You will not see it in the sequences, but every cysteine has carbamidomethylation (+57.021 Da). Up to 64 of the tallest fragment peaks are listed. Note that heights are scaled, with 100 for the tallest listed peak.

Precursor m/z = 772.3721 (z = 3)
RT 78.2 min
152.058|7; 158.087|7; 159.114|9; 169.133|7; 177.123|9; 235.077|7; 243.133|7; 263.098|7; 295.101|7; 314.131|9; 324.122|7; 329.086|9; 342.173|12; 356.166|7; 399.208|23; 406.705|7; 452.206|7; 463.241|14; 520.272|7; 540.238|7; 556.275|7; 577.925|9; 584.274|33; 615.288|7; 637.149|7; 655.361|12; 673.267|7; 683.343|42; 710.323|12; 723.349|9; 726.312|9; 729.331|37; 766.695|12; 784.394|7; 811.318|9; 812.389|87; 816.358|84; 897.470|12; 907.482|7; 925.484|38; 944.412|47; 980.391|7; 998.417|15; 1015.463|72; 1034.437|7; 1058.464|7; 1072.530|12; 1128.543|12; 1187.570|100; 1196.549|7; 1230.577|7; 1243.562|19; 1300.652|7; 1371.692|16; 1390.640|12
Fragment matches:
m/z 243.133: EL internal
m/z 342.173: b6++
m/z 356.166: y6-H2O++
m/z 399.208: y3+
m/z 406.705: b7++
m/z 463.241: b8++
m/z 584.274: b5+
m/z 615.288: y5+
m/z 683.343: b6+
m/z 729.331: y6+
m/z 766.695: prec-NH3+++
m/z 784.394: a7+
m/z 812.389: b7+
m/z 816.358: y7+
m/z 925.484: b8+
m/z 944.412: y8+
m/z 998.417: y9-NH3+
m/z 1015.463: y9+
m/z 1072.530: b9+
m/z 1128.543: y10+
m/z 1187.570: b10+
m/z 1243.562: y11+
m/z 1300.652: b11+
m/z 1371.692: b12+
m/z 1390.640: y12+
Top hit: RDPTNVELFDIAQSNSEHSR (0.99)
Modified residues: none
Calculated mass: 2314.0938 Da
Error: +0.3 ppm
Backbone bonds with an ion: 12 of 19
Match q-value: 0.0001
Observed mass: 2314.094 Da

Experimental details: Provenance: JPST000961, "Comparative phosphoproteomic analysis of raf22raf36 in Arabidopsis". Source species: Arabidopsis thaliana. The study examines how the Raf-like kinases Raf36 and Raf22, which act downstream of SnRK2 kinases, shape abscisic acid (ABA) signalling in Arabidopsis. Phosphoproteomes of wild-type and raf22raf36-1 double mutant plants were compared to find proteins phosphorylated downstream of these kinases. Enzyme: trypsin. The peptides were measured on TripleTOF 5600.